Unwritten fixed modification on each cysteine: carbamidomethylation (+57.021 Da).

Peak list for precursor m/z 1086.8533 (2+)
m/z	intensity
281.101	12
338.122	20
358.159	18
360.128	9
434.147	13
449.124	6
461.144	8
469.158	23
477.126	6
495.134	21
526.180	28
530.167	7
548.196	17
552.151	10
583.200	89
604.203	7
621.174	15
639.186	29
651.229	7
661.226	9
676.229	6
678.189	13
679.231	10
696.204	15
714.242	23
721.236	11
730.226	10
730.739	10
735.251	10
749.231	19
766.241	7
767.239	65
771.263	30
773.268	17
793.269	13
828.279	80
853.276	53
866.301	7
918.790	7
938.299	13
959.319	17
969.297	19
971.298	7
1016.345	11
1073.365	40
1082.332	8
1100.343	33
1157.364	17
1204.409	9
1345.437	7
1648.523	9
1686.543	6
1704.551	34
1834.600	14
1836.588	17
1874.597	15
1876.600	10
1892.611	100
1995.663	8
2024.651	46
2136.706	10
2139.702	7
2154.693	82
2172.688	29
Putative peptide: SCSCGSGASDMGGMGGMGGMGMM (firm, 99%)
Modified residues: only the fixed ones
Formula: C77H129N25O32S8
Calculated mass: 2171.7001 Da
Mass error: -3.7 ppm
Cleavages seen: 17 of 22
Species: Akkermansia muciniphila
Neutral mass: 2171.692 Da
Order not shown by the fragments: S1-C4, S9-D10
What each peak is: 281.10 is y2 | 338.12 is y3 | 469.16 is y4 | 477.13 is b4-H2O | 495.13 is b4 | 526.18 is y5 | 552.15 is b5 | 583.20 is y6 | 621.17 is b6-H2O | 639.19 is b6 | 678.19 is b7-H2O | 696.20 is b7 | 714.24 is y7 | 749.23 is b8-H2O | 767.24 is b8 | 771.26 is y8 | 828.28 is y9 | 959.32 is y10 | 969.30 is b10 | 1016.35 is y11 | 1073.37 is y12 | 1082.33 is b11-H2O | 1100.34 is b11 | 1157.36 is b12 | 1204.41 is y13 | 1345.44 is b14 | 1686.54 is b19-H2O | 1704.55 is b19 | 1874.60 is b21-H2O | 1892.61 is b21 | 2172.69 is precursor

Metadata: Sample organism: Akkermansia muciniphila ATCC BAA-835. Digestion of the proteins employed trypsin. Spectra were acquired on timsTOF Pro.